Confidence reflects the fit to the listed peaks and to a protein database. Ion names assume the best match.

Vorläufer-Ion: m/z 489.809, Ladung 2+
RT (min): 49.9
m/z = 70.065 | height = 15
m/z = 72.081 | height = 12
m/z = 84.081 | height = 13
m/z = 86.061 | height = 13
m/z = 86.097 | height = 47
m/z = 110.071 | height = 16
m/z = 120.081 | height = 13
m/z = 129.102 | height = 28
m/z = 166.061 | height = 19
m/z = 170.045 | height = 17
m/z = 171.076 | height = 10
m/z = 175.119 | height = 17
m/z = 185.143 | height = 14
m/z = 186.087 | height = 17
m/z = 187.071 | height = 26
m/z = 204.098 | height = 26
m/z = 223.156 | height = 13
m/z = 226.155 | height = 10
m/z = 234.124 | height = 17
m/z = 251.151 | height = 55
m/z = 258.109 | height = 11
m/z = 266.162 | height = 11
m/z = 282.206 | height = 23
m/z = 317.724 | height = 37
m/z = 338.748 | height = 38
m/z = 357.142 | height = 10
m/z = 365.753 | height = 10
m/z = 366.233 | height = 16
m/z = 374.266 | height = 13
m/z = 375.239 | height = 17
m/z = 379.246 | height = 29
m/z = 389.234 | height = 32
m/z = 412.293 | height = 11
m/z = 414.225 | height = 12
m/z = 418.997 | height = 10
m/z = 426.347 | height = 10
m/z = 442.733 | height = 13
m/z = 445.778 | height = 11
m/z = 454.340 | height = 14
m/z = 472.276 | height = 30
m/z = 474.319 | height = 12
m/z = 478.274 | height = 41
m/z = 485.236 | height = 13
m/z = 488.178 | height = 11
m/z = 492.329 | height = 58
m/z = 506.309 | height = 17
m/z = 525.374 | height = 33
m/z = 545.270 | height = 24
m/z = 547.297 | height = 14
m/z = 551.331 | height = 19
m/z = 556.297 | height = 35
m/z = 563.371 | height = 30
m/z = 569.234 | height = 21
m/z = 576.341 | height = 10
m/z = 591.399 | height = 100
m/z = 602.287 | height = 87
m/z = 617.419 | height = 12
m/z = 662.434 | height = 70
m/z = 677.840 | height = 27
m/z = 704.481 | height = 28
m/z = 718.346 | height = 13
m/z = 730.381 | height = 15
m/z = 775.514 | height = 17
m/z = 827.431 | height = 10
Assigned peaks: 72.081 = V immonium | 84.081 = K-NH3 immonium | 86.097 = L/I immonium | 110.071 = H immonium | 186.087 = y(2)-H2O | 187.071 = y(2)-NH3 | 204.098 = y(2) | 223.156 = a(2) | 251.151 = b(2) | 258.109 = y(3)-NH3 | 379.246 = b(3) | 454.340 = internal KLVI | 474.319 = b(4)-H2O | 492.329 = b(4) | 591.399 = b(5) | 704.481 = b(6) | 775.514 = b(7)
Sequences that fit:
1. IHKLVIANA 0.99
Modified residues: none
Theoretical neutral mass: 977.6022 Da
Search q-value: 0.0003
Species: Mus musculus
Precursor neutral mass: 977.603 Da
Specificity: one end was not made by the enzyme

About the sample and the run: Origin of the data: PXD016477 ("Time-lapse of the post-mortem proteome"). The sample was sourced from Mus musculus. Sample details: strain: CBB6F1; material: mandible (dentary); genotype: wild type; treatment: post-mortem at 21 °C; time: 24 h post-mortem. Protein cleavage by trypsin. What were the spectra measured on? Q Exactive.